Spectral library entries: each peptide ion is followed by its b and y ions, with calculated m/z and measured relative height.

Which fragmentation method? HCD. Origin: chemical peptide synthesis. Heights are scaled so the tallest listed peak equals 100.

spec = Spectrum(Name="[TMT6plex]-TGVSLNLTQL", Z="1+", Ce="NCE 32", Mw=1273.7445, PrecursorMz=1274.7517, peakList=[(801.467,100,"b6"),(574.340,64,"b4"),(487.308,54,"b3"),(914.551,54,"b7"),(687.424,43,"b5"),(1015.599,35,"b8"),(388.239,20,"b2"),(1143.657,19,"b9"),(331.218,17,"b1"),(260.160,3,"y2"),(361.208,3,"y3")])

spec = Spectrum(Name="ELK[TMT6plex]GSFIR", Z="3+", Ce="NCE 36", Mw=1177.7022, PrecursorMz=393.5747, peakList=[(468.795,100,"y6²⁺"),(175.119,77,"y1"),(579.325,63,"y5"),(435.271,48,"y3"),(288.203,36,"y2"),(522.303,17,"y4"),(525.337,10,"y7²⁺"),(243.134,3,"b2"),(502.803,3,"b7²⁺"),(218.139,2,"y3²⁺"),(261.655,1,"y4²⁺"),(600.392,1,"b3")])

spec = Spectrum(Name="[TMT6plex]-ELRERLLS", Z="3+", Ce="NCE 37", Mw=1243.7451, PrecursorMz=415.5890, peakList=[(359.213,100,"b1"),(443.777,81,"y7²⁺"),(106.050,30,"y1"),(314.703,23,"b3²⁺"),(617.362,19,"y5"),(379.224,16,"b4²⁺"),(457.274,14,"b5²⁺"),(472.297,14,"b2"),(219.134,12,"y2"),(488.319,12,"y4"),(513.817,7,"b6²⁺"),(757.441,7,"b4"),(332.218,5,"y3")])

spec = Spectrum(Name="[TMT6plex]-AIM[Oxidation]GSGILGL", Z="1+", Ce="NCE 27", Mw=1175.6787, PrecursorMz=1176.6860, peakList=[(988.570,100,"b8"),(875.486,95,"b7"),(414.291,46,"b2"),(561.327,37,"b3"),(1045.591,28,"b9"),(705.380,23,"b5"),(762.402,23,"b6"),(301.207,20,"b1"),(618.348,13,"b4"),(763.402,8,"y8"),(876.486,6,"y9"),(616.366,2,"y7"),(302.207,1,"y3")])